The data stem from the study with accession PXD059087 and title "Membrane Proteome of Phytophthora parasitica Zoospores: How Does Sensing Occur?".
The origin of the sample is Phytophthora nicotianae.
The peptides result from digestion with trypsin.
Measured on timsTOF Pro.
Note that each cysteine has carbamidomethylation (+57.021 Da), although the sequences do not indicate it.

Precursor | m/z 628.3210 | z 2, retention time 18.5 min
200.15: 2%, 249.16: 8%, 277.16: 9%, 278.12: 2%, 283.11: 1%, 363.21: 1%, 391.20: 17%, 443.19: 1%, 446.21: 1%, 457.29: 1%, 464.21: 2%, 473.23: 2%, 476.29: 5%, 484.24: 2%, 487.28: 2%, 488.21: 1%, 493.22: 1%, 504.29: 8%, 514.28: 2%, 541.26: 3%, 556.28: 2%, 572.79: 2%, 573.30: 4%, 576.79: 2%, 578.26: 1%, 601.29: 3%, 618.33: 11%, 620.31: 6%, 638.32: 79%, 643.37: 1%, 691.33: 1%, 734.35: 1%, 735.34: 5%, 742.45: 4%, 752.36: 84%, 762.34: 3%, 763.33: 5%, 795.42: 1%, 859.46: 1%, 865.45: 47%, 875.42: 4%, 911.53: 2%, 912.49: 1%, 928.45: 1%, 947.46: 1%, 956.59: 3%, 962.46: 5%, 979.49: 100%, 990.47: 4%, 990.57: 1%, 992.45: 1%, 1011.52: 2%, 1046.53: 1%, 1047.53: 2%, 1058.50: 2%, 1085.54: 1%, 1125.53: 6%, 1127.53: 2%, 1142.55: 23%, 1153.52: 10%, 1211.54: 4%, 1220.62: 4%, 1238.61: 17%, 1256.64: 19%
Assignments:
a(2): 249.16
b(2): 277.16
a(3): 363.21
b(3): 391.20
a(4): 476.29
y(4): 484.24
b(4): 504.29
y(5): 541.26
b(5)-NH3: 601.29
b(5): 618.33
y(6)-H2O: 620.31
y(6): 638.32
y(7)-H2O: 734.35
y(7)-NH3: 735.34
y(7): 752.36
y(8): 865.45
b(9)-H2O: 928.45
y(9)-NH3: 962.46
y(9): 979.49
y(10)-NH3: 1125.53
y(10): 1142.55
Peptide: LYNINPGSSYK
Posterior probability: 99%
Mods: none
Calculated monoisotopic mass: 1254.6245 Da
Precursor error: +2.4 ppm
Share of listed intensity explained: 77%
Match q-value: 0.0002
Precursor neutral mass: 1254.627 Da
Stretches of unproven order: S8-K11